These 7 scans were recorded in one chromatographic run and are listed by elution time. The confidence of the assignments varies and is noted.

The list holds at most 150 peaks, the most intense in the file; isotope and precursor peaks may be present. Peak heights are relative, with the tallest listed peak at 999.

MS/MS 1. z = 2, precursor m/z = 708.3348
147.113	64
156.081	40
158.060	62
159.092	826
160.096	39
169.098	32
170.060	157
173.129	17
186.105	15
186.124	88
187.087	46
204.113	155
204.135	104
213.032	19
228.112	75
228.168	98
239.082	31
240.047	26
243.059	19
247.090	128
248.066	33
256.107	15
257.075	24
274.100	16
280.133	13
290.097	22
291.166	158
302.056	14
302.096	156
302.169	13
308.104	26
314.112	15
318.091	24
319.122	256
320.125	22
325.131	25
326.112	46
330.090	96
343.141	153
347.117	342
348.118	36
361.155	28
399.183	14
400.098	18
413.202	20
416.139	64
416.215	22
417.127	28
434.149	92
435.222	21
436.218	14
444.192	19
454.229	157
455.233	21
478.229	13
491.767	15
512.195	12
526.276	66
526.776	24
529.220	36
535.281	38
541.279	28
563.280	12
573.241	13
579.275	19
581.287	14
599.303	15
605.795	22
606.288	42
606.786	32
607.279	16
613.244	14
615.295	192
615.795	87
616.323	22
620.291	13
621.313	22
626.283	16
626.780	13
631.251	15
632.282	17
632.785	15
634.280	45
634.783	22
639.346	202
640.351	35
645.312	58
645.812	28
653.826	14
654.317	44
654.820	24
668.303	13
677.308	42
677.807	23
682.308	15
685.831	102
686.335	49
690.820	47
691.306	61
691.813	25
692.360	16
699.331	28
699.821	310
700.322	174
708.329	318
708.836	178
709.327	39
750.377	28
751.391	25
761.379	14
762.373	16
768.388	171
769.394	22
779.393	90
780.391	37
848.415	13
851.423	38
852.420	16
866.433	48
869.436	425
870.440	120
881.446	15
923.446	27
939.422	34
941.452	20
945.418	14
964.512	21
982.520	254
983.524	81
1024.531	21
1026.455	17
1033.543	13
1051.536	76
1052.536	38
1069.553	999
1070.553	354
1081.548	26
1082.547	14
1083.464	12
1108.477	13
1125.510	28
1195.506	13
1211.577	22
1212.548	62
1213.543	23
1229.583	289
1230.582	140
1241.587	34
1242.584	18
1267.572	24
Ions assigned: 147.113 -> y1 +K, 204.135 -> y2 +G, 291.166 -> y3 +S, 454.229 -> y4 +Y, 639.346 -> y5 +K(+57.02), 768.388 -> y6 +E, 869.436 -> y7 +T, 435.222 -> y7^2+, 982.520 -> y8 +L, 491.767 -> y8^2+, 1069.553 -> y9 +S, 535.281 -> y9^2+, 1229.583 -> y10 +C(+57.02), 615.295 -> y10^2+, 347.117 -> b2 +WC(+57.02), 434.149 -> b3 +S, 1125.510 -> b8, 186.124 -> y2-H2O, 436.218 -> y4-H2O, 750.377 -> y6-H2O, 851.423 -> y7-H2O, 964.512 -> y8-H2O, 1051.536 -> y9-H2O, 526.276 -> y9-H2O^2+, 1211.577 -> y10-H2O, 606.288 -> y10-H2O^2+, 416.139 -> b3-H2O, 529.220 -> b4-H2O, 945.418 -> b7-NH3, 1108.477 -> b8-NH3, 1195.506 -> b9-NH3, 626.283 -> b10-H2O^2+, 319.122 -> a2, 699.331 -> p-H2O^2+, 699.821 -> p-NH3^2+, 302.169 -> SLT internal, 343.141 -> C(+57.02)SL-H2O internal, 361.155 -> C(+57.02)SL internal, 416.215 -> TEK(+57.02) internal, 478.229 -> EK(+57.02)Y internal, 579.275 -> TEK(+57.02)Y internal, 159.092 -> immonium W, 160.096 -> immonium W iso1, 320.125 -> a2 iso1, 348.118 -> b2 iso1, 455.233 -> y4 iso1, 526.776 -> y9-H2O^2+ iso1, 606.786 -> y10-H2O^2+ iso1, 615.795 -> y10^2+ iso1, 626.780 -> b10-H2O^2+ iso1, 640.351 -> y5 iso1, 700.322 -> p-NH3^2+ iso1, 769.394 -> y6 iso1, 852.420 -> y7-H2O iso1, 870.440 -> y7 iso1, 983.524 -> y8 iso1, 1052.536 -> y9-H2O iso1, 1070.553 -> y9 iso1, 1230.582 -> y10 iso1
Assignment: WC(+57.02)SLTEK(+57.02)YSGK
Est. probability: 0.75

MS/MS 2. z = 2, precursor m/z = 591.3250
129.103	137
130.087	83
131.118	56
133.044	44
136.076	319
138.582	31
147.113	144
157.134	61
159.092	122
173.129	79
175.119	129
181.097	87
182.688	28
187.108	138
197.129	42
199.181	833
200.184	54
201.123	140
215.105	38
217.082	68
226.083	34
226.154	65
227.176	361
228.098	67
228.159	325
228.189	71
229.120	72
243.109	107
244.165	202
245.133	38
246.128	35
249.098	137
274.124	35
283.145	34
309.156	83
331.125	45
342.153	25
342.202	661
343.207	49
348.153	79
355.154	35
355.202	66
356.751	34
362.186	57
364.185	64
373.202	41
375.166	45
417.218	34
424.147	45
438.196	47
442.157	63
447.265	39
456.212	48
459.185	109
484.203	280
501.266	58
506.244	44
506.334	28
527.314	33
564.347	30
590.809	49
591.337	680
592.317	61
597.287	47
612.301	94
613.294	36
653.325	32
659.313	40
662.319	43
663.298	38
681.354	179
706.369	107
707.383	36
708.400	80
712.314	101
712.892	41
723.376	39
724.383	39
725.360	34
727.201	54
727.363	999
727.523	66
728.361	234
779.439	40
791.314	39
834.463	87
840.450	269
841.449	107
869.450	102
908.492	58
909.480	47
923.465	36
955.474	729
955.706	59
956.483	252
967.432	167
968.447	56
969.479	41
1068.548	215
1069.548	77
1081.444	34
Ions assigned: 147.113 -> y1 +K, 244.165 -> y2 +P, 501.266 -> y4 +QE, 727.363 -> y6 +PT(+27.99), 364.185 -> y6^2+, 840.450 -> y7 +L, 955.474 -> y8 +D, 1068.548 -> y9 +L, 227.176 -> b2 +IL, 342.202 -> b3 +D, 129.103 -> y1-H2O, 130.087 -> y1-NH3, 226.154 -> y2-H2O, 355.202 -> y3-H2O, 612.301 -> y5-H2O, 199.181 -> a2, 201.123 -> LD-CO internal, 229.120 -> LD internal, 484.203 -> PT(+27.99)QE internal, 200.184 -> a2 iso1, 343.207 -> b3 iso1, 728.361 -> y6 iso1, 841.449 -> y7 iso1, 956.483 -> y8 iso1, 1069.548 -> y9 iso1
Assignment: ILDLPT(+27.99)QEPK
Est. probability: 0.90
PTMs: formylation on T6
Theoretical neutral mass: 1180.6340 Da
Cleavages seen: 7 of 9
Organism: Equus caballus

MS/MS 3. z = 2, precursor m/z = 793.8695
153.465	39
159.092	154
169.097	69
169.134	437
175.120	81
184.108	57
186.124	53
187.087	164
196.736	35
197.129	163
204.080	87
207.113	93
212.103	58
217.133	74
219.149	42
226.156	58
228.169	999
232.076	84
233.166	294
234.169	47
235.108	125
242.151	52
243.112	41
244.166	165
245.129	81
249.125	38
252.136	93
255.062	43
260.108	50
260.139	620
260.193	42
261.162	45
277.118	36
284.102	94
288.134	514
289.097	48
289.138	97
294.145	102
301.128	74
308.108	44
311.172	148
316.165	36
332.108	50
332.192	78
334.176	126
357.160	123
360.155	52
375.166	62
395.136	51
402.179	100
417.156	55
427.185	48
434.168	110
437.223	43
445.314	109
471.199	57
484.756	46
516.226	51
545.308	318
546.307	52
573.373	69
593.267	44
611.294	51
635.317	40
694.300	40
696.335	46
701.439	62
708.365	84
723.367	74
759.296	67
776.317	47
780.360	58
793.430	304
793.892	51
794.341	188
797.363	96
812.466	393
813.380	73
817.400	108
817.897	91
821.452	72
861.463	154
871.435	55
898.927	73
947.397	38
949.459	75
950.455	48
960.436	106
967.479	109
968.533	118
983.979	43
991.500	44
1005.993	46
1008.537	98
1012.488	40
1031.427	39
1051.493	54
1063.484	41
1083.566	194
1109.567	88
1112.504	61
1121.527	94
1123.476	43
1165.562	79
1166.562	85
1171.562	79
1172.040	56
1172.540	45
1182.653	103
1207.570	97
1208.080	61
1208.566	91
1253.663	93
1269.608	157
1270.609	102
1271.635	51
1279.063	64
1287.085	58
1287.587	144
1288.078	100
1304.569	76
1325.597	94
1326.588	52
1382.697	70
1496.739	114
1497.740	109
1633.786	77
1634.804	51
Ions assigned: 244.166 -> y2 +PK, 545.308 -> y5 +PGF, 708.365 -> y6 +Y, 821.452 -> y7 +I, 1051.493 -> y9 +DD, 1165.562 -> y10 +N, 1325.597 -> y11 +C(+57.02), 261.162 -> b2 +FI, 226.156 -> y2-H2O, 233.166 -> a2, 234.169 -> a2 iso1, 546.307 -> y5 iso1, 1166.562 -> y10 iso1
Assignment: FIC(+57.02)NDDIYPGFPK via the M+1 peak
Est. probability: 0.70

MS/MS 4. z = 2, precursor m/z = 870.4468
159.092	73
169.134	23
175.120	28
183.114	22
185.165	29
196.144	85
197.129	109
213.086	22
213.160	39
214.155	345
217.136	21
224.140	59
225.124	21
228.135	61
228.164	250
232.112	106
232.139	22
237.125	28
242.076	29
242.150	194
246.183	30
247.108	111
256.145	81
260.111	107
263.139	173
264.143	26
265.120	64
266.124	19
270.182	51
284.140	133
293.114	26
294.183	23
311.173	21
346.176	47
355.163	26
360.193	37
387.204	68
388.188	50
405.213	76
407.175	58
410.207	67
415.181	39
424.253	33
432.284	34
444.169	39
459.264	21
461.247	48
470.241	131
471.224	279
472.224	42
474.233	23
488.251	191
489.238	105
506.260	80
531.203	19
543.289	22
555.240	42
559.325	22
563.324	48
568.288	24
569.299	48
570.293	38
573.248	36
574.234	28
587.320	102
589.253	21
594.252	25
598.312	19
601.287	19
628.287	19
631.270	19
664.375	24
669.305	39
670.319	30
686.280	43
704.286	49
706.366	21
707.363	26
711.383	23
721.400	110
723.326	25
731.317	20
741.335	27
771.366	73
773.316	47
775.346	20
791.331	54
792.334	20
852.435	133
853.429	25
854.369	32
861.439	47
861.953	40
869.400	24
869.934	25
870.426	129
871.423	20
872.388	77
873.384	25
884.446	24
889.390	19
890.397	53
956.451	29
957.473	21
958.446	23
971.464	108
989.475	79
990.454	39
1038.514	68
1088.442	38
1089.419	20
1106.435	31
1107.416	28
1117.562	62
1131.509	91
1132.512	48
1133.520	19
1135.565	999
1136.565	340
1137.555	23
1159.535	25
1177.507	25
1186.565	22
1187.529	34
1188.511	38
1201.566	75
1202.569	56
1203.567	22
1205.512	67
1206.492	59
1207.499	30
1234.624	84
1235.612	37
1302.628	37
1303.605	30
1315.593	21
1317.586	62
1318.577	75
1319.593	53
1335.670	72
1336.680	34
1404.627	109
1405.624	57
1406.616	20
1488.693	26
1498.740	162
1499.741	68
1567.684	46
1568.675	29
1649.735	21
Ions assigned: 246.183 -> y2 +VK, 432.284 -> y4 +SV, 563.324 -> y5 +M, 664.375 -> y6 +T, 721.400 -> y7 +G, 852.435 -> y8 +M, 1038.514 -> y9 +W, 1135.565 -> y10 +P, 568.288 -> y10^2+, 1234.624 -> y11 +V, 1335.670 -> y12 +T, 1498.740 -> y13 +Y, 242.150 -> b2 +QI, 405.213 -> b3 +Y, 506.260 -> b4 +T, 1117.562 -> y10-H2O, 224.140 -> b2-H2O, 225.124 -> b2-NH3, 387.204 -> b3-H2O, 388.188 -> b3-NH3, 488.251 -> b4-H2O, 489.238 -> b4-NH3, 587.320 -> b5-H2O, 214.155 -> a2, 861.439 -> p-H2O^2+, 169.134 -> VP-CO internal, 197.129 -> VP internal, 237.125 -> YT-CO internal, 247.108 -> YT-H2O internal, 256.145 -> PW-CO internal, 265.120 -> YT internal, 284.140 -> PW internal, 415.181 -> PWM internal, 573.248 -> PWMGT internal, 159.092 -> immonium W, 266.124 -> YT internal iso1, 1136.565 -> y10 iso1, 1336.680 -> y12 iso1, 1499.741 -> y13 iso1
Assignment: QIYTVPWMGTMSVVK
Est. probability: 0.99
PTMs: none
Theoretical neutral mass: 1738.8786 Da
Cleavages seen: 11 of 14
Organism: Equus caballus
Peptide ends: one end was not made by the enzyme

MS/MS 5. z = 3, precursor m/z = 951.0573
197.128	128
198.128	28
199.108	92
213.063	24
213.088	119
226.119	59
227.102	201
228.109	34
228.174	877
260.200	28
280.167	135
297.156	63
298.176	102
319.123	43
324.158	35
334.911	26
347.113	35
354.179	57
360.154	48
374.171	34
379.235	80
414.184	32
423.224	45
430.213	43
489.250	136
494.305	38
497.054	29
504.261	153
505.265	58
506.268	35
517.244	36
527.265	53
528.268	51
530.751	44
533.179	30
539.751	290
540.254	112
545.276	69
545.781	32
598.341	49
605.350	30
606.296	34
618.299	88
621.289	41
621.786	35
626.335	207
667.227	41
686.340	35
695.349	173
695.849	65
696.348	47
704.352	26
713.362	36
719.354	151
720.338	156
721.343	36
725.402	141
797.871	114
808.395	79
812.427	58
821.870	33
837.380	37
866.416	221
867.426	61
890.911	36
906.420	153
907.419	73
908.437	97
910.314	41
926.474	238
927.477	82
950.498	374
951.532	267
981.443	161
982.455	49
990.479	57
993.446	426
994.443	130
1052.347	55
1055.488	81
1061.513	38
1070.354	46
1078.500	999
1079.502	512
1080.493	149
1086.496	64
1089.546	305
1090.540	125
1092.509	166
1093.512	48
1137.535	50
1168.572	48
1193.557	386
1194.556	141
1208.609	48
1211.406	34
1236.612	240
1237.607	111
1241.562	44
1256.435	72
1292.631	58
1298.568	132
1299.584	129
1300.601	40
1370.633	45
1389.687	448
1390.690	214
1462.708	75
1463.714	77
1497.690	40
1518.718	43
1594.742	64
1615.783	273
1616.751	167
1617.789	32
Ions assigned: 504.261 -> y4, 618.299 -> y5 +N, 719.354 -> y6 +T, 866.416 -> y7 +F, 981.443 -> y8 +D, 1078.500 -> y9 +P, 539.751 -> y9^2+, 1241.562 -> y10 +Y, 621.289 -> y10^2+, 1298.568 -> y11 +G, 1497.690 -> y14 +GAA, 1594.742 -> y15 +P, 797.871 -> y15^2+, 890.911 -> y16^2+ +W, 667.227 -> b6, 910.314 -> b8 +GW, 1070.354 -> b9 +C(+57.02), 1256.435 -> b10 +W, 530.751 -> y9-H2O^2+, 1052.347 -> b9-H2O, 226.119 -> PGA internal, 297.156 -> PGAA internal, 354.179 -> PGAAG internal, 360.154 -> PDF internal, 517.244 -> PGAAGY internal, 533.179 -> EGWC(+57.02) internal, 505.265 -> y4 iso1, 506.268 -> y4 iso2, 540.254 -> y9^2+ iso1, 621.786 -> y10^2+ iso1, 867.426 -> y7 iso1, 982.455 -> y8 iso1, 1079.502 -> y9 iso1
Assignment: DGSDYEGWC(+57.02)WPGAAGYPDFTNPTMR via the M+1 peak
Est. probability: 0.99
PTMs: carbamidomethylation on C9
Theoretical neutral mass: 2849.1486 Da
Cleavages seen: 13 of 24
Organism: Equus caballus

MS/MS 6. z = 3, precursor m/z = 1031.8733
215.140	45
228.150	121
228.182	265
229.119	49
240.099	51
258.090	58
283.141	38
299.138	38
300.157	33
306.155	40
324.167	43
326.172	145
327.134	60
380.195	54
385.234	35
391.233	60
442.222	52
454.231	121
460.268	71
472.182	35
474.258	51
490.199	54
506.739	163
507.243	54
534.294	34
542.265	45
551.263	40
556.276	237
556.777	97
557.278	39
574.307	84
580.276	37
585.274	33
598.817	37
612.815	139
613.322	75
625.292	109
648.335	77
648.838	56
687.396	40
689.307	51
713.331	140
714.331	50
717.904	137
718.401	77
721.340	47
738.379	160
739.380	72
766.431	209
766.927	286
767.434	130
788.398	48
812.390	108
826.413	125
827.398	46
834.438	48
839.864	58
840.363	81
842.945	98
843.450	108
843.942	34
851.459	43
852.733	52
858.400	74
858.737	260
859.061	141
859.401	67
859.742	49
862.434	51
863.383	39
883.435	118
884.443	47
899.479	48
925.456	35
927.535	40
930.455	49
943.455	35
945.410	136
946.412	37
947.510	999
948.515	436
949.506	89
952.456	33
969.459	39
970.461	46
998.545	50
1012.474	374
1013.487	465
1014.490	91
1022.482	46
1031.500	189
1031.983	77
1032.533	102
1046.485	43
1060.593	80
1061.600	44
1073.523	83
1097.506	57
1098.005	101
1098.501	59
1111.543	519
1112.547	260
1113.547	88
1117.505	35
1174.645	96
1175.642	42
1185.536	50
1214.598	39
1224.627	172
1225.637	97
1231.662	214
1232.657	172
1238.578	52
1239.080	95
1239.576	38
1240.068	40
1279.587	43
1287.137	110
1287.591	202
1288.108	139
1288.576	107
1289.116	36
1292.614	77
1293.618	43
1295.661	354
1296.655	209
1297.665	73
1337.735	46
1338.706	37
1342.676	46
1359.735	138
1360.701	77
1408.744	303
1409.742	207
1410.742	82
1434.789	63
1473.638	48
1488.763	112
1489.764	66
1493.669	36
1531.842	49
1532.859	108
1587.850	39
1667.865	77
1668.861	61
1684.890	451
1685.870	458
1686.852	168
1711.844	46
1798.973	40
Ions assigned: 460.268 -> y3 +WVR, 574.307 -> y4 +N, 687.396 -> y5 +L, 947.510 -> y7 +PY, 474.258 -> y7^2+, 1060.593 -> y8 +I, 1174.645 -> y9 +N, 1231.662 -> y10 +G, 1359.735 -> y11 +Q, 1488.763 -> y12 +E, 1587.850 -> y13 +V, 1684.890 -> y14 +P, 842.945 -> y14^2+, 899.479 -> y15^2+ +L, 324.167 -> b3 +SVH, 713.331 -> b6 +PYE, 812.390 -> b7 +V, 883.435 -> b8 +A, 442.222 -> b8^2+, 1012.474 -> b9 +E, 506.739 -> b9^2+, 1111.543 -> b10 +V, 556.276 -> b10^2+, 1224.627 -> b11 +I, 612.815 -> b11^2+, 1295.661 -> b12 +A, 648.335 -> b12^2+, 1408.744 -> b13 +L, 1342.676 -> y11-NH3, 1667.865 -> y14-NH3, 834.438 -> y14-NH3^2+, 306.155 -> b3-H2O, 229.119 -> EV internal, 300.157 -> EVA internal, 326.172 -> PVE internal, 454.231 -> PVEQ internal, 625.292 -> PVEQGN internal, 507.243 -> b9^2+ iso1, 556.777 -> b10^2+ iso1, 557.278 -> b10^2+ iso2, 613.322 -> b11^2+ iso1, 648.838 -> b12^2+ iso1, 714.331 -> b6 iso1, 843.450 -> y14^2+ iso1, 884.443 -> b8 iso1, 948.515 -> y7 iso1, 1061.600 -> y8 iso1, 1112.547 -> b10 iso1, 1113.547 -> b10 iso2, 1175.642 -> y9 iso1, 1225.637 -> b11 iso1, 1232.657 -> y10 iso1, 1296.655 -> b12 iso1, 1297.665 -> b12 iso2, 1409.742 -> b13 iso1, 1410.742 -> b13 iso2, 1489.764 -> y12 iso1, 1668.861 -> y14-NH3 iso1
Assignment: SVHPYEVAEVIALPVEQGNIPYLNWVR via the M+1 peak
Est. probability: 0.85
PTMs: none
Theoretical neutral mass: 3091.6131 Da
Cleavages seen: 19 of 26

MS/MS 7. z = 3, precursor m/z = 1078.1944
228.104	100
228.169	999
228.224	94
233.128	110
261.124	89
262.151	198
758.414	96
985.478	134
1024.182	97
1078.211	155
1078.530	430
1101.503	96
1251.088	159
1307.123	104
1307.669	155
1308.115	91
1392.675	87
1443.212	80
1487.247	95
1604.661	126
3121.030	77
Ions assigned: 262.151 -> y2 +SR, 985.478 -> y9, 1307.123 -> y23^2+, 261.124 -> b2 +YP, 758.414 -> b14^2+, 1392.675 -> b25^2+, 233.128 -> a2
Assignment: YPSTGILSVIFSLHIC(+57.02)DEVDLYGFGADSR via the M+1 peak
Est. probability: 0.60

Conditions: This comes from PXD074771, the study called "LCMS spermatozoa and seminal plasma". Sample organism: Equus caballus. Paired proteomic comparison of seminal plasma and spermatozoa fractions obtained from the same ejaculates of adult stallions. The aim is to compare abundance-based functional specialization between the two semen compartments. The sample: material: seminal plasma. Proteins were cut into peptides with trypsin. Precursors were fragmented using HCD; instrument: Q Exactive HF.